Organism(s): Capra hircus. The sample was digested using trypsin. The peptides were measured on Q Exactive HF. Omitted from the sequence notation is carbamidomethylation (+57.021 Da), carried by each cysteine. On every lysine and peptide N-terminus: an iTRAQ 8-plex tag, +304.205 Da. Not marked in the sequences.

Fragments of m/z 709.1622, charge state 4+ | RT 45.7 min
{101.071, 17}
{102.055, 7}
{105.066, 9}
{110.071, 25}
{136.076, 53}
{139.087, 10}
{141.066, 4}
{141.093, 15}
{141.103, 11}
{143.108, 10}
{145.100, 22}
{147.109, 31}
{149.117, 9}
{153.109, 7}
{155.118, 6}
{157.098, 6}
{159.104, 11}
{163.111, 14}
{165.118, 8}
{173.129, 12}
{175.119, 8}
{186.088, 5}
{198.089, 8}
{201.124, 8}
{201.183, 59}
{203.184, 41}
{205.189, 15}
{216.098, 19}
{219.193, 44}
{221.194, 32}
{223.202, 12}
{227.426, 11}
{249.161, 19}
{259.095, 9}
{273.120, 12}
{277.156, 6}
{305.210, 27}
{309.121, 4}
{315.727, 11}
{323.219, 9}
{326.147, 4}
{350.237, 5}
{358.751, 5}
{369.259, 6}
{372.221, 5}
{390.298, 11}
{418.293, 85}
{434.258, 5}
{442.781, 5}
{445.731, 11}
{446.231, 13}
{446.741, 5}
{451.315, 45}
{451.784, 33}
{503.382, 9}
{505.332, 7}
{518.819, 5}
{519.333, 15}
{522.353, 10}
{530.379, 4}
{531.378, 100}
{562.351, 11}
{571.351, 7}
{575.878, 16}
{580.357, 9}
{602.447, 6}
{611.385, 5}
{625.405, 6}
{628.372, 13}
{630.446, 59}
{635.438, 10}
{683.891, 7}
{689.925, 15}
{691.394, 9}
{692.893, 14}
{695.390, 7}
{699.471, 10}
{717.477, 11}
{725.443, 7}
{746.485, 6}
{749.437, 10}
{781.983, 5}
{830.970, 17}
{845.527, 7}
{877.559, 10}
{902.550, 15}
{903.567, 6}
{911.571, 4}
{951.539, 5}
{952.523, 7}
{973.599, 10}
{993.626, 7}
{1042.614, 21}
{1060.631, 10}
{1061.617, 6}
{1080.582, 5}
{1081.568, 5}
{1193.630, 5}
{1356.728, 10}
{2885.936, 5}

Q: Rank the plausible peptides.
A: LLVSQGASIYIENKEEK
Confidence: high, 99%
Alternative assignments: -

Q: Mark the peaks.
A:
immonium Q 101.071
immonium E 102.055
immonium Y 136.076
internal GAS 216.098
whole tag 305.210
a(1) 390.298
b(1) 418.293
y(1) 451.315
a(2) 503.382
b(2) 531.378
y(2)-H2O 562.351
y(4)²⁺ 571.351
y(2) 580.357
a(3) 602.447
y(5)²⁺ 628.372
b(3) 630.446
y(6)-H2O²⁺ 683.891
y(3)-H2O 691.394
y(6)²⁺ 692.893
b(4)-H2O 699.471
b(4) 717.477
y(7)²⁺ 749.437
y(8)²⁺ 830.970
b(5) 845.527
b(6) 902.550
b(7) 973.599
b(8)-H2O 1042.614
b(8) 1060.631

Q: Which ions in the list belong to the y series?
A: y1, y2, y4, y5, y6, y7 and y8.

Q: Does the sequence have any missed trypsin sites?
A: 1 altogether: after K14.